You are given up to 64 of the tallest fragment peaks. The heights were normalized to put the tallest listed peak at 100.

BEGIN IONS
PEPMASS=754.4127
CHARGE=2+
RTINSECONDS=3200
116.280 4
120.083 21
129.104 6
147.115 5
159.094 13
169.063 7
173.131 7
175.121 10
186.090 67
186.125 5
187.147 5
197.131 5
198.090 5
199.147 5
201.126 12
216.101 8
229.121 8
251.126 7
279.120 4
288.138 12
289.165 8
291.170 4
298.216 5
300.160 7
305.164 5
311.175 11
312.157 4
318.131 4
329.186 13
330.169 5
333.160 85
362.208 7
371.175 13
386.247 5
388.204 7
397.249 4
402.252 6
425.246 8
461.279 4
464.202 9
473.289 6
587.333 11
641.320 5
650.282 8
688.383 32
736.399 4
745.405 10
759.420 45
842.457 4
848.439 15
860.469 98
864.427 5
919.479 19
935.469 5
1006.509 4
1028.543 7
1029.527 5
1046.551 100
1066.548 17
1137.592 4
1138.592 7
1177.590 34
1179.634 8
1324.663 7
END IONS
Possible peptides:
  QSILFAGC[Carbamidomethyl]GLVAGSK, probability 99%
Calculated monoisotopic mass: 1506.7864 Da | Precursor error: +16.2 ppm | Bonds covered: 9 of 14 | Stretches of unproven order: Q1-S2, G7-L10, G13-S14
Peak labels: imm(F) (120.083) | y1-H2O (129.104) | y1 (147.115) | b2-H2O (198.090) | b2 (216.101) | y3 (291.170) | b3-H2O (311.175) | b3-NH3 (312.157) | b3 (329.186) | y4 (362.208) | b4-NH3 (425.246) | y5 (461.279) | precursor-H2O^2 (745.405) | y9 (848.439) | y10 (919.479) | b10-H2O (1029.527) | y11 (1066.548) | y12 (1179.634)
Apparently also in the isolation window: ANFMWTATNALNR [z=2] - y1 (175.121) | b2 (186.090) | y2 (289.165) | b3 (333.160) | y3 (402.252) | b4 (464.202) | y4 (473.289) | y5 (587.333) | b5 (650.282) | y6 (688.383) | y7 (759.420) | y8 (860.469) | y9 (1046.551) | y10 (1177.590) | y11 (1324.663)

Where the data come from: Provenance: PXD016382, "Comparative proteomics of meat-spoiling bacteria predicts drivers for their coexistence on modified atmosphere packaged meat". The sample: material: bacterial cells; medium: meat simulation medium; time: exponential growth phase. Protein digestion was performed with trypsin. Instrument and fragmentation method: Q Exactive HF-X, HCD.